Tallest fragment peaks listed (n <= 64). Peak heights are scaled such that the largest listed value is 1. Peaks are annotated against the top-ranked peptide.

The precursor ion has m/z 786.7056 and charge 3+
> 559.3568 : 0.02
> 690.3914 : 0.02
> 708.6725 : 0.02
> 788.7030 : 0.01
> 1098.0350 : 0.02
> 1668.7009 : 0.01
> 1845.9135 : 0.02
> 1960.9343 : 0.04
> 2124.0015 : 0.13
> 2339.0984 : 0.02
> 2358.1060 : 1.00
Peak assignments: [(559.36, "y5"), (690.39, "y6"), (1845.91, "y16"), (1960.93, "y17"), (2124.00, "y18"), (708.67, "y18^3"), (1098.04, "y19^2"), (1668.70, "b14"), (2358.11, "precursor")]
Proposed peptide: YAYDSAFHPDTGEK(+86.04)MTLIGR
Match probability: 35%
Alternative assignments: none

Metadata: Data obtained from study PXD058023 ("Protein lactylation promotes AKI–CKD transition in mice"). The sample was taken from Mus musculus. Sample details: material: kidney. The digestion used trypsin. The experiment used timsTOF Pro as its mass spectrometer. Fragment peaks have been charge-reduced to 1+ wherever their charge could be determined.